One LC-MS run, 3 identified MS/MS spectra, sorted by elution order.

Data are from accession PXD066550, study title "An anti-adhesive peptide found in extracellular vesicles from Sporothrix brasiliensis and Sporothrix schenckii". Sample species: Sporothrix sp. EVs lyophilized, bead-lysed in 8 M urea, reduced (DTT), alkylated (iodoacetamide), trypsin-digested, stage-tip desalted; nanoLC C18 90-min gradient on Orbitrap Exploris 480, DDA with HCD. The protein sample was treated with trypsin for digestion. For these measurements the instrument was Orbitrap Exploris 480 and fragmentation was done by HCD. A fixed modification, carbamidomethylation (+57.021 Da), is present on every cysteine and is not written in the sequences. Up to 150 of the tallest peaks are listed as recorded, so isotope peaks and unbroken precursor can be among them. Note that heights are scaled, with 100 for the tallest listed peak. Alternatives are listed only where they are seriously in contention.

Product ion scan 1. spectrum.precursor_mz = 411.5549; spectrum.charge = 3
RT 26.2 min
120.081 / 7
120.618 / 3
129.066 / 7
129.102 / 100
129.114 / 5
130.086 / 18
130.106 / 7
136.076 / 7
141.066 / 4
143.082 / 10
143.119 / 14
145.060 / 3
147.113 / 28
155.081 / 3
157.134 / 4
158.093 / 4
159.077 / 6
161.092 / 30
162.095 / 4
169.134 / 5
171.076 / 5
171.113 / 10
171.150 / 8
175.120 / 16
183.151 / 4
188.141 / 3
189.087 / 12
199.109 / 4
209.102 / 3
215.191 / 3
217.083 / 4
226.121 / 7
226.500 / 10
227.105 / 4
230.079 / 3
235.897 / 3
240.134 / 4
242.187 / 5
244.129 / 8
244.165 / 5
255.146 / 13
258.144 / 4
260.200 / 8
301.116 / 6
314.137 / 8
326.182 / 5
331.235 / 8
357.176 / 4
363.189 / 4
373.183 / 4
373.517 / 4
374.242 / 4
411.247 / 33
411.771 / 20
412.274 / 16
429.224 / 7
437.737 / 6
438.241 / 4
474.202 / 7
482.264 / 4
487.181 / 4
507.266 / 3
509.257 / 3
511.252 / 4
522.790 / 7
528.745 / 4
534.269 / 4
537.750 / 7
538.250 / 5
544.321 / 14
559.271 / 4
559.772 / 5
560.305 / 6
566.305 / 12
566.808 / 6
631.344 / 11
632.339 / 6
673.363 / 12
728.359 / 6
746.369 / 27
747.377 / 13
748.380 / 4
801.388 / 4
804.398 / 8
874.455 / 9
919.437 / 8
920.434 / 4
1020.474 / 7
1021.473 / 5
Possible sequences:
1. TSGLKN(deam)ANDALK, 0.99
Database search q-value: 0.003 | Observed mass: 1231.643 Da
Fragment assignments: 129.102 [y(1)-H2O+]; 130.086 [y(1)-NH3+]; 130.106 [y(1)-H2O+ isotope]; 147.113 [y(1)+]; 161.092 [a(2)+]; 162.095 [a(2)+ isotope]; 171.076 [b(2)-H2O+]; 189.087 [b(2)+]; 240.134 [int(SGL-H2O)]; 242.187 [y(2)-H2O+]; 258.144 [int(SGL)]; 260.200 [y(2)+]; 301.116 [int(N(deam)AN)]; 331.235 [y(3)+]; 429.224 [y(8)-NH3++]; 437.737 [y(8)++]; 438.241 [y(8)++ isotope]; 522.790 [y(10)++]; 560.305 [y(5)+]; 566.305 [y(11)++]; 566.808 [y(11)++ isotope]; 631.344 [y(6)+]; 728.359 [y(7)-H2O+]; 746.369 [y(7)+]; 747.377 [y(7)+ isotope]; 748.380 [y(7)+ 2nd isotope]

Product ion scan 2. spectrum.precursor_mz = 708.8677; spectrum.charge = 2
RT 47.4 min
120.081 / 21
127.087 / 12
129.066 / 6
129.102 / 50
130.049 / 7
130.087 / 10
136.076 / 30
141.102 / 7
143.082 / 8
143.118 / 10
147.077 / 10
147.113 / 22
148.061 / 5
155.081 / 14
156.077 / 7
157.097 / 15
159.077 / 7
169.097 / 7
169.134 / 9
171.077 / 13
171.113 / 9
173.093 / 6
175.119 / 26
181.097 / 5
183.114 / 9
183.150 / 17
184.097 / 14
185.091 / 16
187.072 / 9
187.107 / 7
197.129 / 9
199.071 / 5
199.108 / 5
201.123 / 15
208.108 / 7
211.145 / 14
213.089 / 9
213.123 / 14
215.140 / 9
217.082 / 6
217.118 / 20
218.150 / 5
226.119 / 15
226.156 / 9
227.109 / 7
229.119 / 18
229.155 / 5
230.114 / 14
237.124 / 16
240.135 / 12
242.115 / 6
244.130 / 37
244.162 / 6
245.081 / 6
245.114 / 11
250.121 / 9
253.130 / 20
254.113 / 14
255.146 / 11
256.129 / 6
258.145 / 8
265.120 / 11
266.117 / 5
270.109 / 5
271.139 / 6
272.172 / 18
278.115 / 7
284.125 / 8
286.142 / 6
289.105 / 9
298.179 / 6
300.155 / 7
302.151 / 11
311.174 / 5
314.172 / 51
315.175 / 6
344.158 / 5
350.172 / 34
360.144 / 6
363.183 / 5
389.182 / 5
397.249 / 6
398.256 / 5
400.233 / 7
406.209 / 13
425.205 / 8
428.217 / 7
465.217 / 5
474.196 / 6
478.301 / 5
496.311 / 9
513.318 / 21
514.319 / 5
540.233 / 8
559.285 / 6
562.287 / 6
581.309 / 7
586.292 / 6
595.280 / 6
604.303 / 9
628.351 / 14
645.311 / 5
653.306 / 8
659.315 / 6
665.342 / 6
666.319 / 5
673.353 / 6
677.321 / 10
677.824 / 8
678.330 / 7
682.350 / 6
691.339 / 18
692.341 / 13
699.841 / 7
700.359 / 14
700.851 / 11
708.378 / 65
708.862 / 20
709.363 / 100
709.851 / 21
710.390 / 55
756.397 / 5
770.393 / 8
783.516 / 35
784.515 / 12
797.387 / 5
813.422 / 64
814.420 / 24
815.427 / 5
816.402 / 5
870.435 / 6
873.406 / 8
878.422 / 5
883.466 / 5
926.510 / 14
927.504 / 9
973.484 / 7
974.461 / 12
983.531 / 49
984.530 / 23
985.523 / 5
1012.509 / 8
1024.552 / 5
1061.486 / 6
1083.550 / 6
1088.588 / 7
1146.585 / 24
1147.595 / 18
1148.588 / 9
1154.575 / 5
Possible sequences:
1. RNYGIGQDIQPR, 0.90
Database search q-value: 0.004 | Observed mass: 1415.721 Da
Fragment assignments: 136.076 [imm(Y)]; 175.119 [y(1)+]; 255.146 [y(2)-NH3+]; 272.172 [y(2)+]; 400.233 [y(3)+]; 513.318 [y(4)+]; 514.319 [y(4)+ isotope]; 628.351 [y(5)+]; 700.359 [prec-NH3++]; 756.397 [y(6)+]; 813.422 [y(7)+]; 814.420 [y(7)+ isotope]; 815.427 [y(7)+ 2nd isotope]; 926.510 [y(8)+]; 983.531 [y(9)+]; 984.530 [y(9)+ isotope]; 1146.585 [y(10)+]; 1147.595 [y(10)+ isotope]

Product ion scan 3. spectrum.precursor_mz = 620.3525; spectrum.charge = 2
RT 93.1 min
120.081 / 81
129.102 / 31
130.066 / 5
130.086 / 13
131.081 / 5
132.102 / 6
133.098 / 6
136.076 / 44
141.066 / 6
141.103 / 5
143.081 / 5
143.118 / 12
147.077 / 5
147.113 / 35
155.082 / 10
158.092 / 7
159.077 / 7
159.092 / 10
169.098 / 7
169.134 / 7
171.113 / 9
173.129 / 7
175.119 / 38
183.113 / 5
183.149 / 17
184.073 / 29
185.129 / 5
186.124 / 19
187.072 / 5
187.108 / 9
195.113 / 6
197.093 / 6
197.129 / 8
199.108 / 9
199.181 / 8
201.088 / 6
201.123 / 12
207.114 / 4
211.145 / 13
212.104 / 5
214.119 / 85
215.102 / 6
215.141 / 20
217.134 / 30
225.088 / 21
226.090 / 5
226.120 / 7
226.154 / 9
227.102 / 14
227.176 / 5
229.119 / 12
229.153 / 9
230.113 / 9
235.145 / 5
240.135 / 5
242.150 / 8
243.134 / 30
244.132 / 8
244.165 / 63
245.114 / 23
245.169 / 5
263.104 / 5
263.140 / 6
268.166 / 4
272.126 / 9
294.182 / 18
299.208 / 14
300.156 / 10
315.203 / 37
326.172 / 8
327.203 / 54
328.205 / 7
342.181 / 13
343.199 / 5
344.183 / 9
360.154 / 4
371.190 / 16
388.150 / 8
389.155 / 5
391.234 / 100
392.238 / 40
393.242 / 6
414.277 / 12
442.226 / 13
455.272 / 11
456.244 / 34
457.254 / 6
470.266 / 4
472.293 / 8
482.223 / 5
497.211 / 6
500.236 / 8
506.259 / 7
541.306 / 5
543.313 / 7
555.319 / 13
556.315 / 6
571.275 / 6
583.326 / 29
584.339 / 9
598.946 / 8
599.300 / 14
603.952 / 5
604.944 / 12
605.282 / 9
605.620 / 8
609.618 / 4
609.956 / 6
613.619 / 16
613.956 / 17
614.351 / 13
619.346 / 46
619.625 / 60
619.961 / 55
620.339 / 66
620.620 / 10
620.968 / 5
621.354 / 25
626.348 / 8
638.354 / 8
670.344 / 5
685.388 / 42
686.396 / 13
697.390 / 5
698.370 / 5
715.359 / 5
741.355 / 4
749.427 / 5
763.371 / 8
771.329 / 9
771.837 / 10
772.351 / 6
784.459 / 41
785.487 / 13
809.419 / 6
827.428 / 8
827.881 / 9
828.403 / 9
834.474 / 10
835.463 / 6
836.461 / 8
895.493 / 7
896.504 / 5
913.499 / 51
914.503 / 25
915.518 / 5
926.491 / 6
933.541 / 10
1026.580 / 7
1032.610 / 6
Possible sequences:
1. (carb)-GLIEVAAEVAPK, 0.90
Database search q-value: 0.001 | Observed mass: 1238.690 Da
Fragment assignments: 129.102 [y(1)-H2O+]; 130.086 [y(1)-NH3+]; 147.113 [y(1)+]; 186.124 [a(2)+]; 214.119 [b(2)+]; 226.154 [y(2)-H2O+]; 242.150 [int(VAA)]; 244.165 [y(2)+]; 245.169 [y(2)+ isotope]; 268.166 [int(VAP)]; 272.126 [int(AAE)]; 299.208 [a(3)+]; 300.156 [int(EVA)]; 315.203 [y(3)+]; 327.203 [b(3)+]; 328.205 [b(3)+ isotope]; 343.199 [y(7)++]; 371.190 [int(EVAA)]; 456.244 [b(4)+]; 457.254 [y(9)++]; 543.313 [y(5)+]; 555.319 [b(5)+]; 614.351 [y(6)+]; 626.348 [b(6)+]; 685.388 [y(7)+]; 686.396 [y(7)+ isotope]; 697.390 [b(7)+]; 784.459 [y(8)+]; 895.493 [y(9)-H2O+]; 896.504 [y(9)-H2O+ isotope]; 913.499 [y(9)+]; 914.503 [y(9)+ isotope]; 1026.580 [y(10)+]